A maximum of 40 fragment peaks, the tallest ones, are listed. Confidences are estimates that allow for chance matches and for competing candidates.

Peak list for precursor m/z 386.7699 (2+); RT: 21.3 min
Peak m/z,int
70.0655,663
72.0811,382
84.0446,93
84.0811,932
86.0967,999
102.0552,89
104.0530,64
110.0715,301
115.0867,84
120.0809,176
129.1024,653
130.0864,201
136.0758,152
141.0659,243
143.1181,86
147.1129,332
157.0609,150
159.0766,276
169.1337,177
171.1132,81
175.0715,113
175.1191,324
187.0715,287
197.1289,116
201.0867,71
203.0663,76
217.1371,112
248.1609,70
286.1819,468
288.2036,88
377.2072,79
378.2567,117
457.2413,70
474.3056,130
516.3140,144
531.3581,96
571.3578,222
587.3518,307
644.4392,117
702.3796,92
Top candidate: KLVTAIK (0.45); or KLGTLLK (0.25)
Measured neutral mass: 771.525 Da
Fragment assignments for the leading candidate:
mz,ion
147.1129,y1
531.3581,y5
644.4392,y6
129.1024,y1-H2O
130.0864,y1-NH3
378.2567,precursor-NH3++
72.0811,immonium V
84.0811,immonium K-NH3
86.0967,immonium L/I

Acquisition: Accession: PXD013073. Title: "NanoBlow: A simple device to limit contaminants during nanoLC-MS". The sample comes from Mus musculus. The sample: material: brain tryptic digest; dose: 100 ng peptide injected. The protein sample was treated with trypsin for digestion. Data were collected with HCD fragmentation on Q Exactive.